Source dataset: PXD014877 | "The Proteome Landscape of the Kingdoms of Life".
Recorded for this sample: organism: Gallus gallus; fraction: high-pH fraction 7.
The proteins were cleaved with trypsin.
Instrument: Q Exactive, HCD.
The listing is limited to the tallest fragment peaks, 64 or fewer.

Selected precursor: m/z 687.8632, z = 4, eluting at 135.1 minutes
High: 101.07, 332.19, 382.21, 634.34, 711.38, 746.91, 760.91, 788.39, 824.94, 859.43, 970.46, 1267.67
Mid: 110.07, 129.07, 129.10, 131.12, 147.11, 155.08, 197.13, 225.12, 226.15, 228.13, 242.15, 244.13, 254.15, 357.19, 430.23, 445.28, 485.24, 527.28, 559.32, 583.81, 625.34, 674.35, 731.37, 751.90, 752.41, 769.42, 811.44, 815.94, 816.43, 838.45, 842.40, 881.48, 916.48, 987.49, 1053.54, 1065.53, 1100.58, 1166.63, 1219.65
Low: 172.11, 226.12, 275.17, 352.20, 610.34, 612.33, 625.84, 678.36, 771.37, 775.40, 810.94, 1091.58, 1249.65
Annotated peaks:
- 147.11: y1
- 275.17: y2
- 332.19: y3
- 445.28: y4
- 559.32: y5
- 674.35: y6
- 731.37: y7
- 788.39: y8
- 859.43: y9
- 987.49: y10
- 1100.58: y11
- 816.43: y23 3+
- 430.23: b4
- 527.28: b5
- 916.48: b8
- 1053.54: b9
- 1166.63: b10
- 583.81: b10 2+
- 1267.67: b11
- 634.34: b11 2+
- 711.38: b13 2+
- 760.91: b14 2+
- 824.94: b15 2+
- 881.48: b16 2+
- 129.10: y1-H2O
- 771.37: y8-NH3
- 842.40: y9-NH3
- 970.46: y10-NH3
- 485.24: y10-H2O 2+
- 1249.65: b11-H2O
- 751.90: b14-H2O 2+
- 752.41: b14-NH3 2+
- 815.94: b15-H2O 2+
- 129.07: int. AG
- 155.08: int. PG
- 226.15: int. KP
- 228.13: int. VQ
- 242.15: int. QL
- 244.13: int. DK
- 254.15: int. PGV
- 352.20: int. HLT
- 382.21: int. PGVQ
- 101.07: Q immonium
- 110.07: H immonium
Assignment: VSDKPEFLHLTPGVQLQAGGDNLGQK
Confidence: 0.99
PTMs: none | Molecular formula: C121H194N34O39 | Monoisotopic mass: 2747.4242 Da | Share of listed intensity explained: 87% | Bonds covered: 20 of 25